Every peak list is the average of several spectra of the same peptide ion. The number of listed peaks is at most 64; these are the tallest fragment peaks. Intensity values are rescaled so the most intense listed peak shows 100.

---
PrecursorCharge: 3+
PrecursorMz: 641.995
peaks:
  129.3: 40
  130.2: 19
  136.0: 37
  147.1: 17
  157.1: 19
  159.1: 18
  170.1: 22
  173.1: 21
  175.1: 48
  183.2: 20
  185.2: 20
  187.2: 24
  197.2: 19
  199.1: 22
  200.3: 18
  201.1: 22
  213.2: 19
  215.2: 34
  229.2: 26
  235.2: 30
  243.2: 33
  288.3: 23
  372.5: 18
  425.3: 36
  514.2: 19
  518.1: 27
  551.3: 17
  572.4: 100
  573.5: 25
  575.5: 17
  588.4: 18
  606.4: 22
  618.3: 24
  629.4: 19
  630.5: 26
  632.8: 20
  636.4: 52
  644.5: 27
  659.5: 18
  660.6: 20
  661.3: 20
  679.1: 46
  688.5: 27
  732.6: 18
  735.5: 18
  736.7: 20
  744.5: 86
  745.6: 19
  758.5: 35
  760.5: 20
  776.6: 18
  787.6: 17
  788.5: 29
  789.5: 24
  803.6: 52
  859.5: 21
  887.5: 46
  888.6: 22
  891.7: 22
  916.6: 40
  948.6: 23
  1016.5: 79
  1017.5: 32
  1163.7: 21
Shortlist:
  QLLPHGEEEFTAFHLR: confident, 99%
Modified residues: none
Elemental formula: C88H130N24O25
Share of listed intensity explained: 28%
Bonds covered: 7 of 15
Order taken from the database: Q1-E7, T11-A12
Labelled peaks: y1-H2O+ 157.1, y1+ 175.1, y3++ 213.2, y2+ 288.3, y3+ 425.3, y4+ 572.4, y4+ isotope 573.5, y9++ 575.5, b6-NH3+ 629.4, parent-H2O+++ 636.4, y11-H2O++ 659.5, y6+ 744.5, y6+ isotope 745.6, y7+ 891.7

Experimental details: Sample origin: Zea mays. These are HCD spectra. Fragment masses are of low resolution, good to about 0.5 m/z.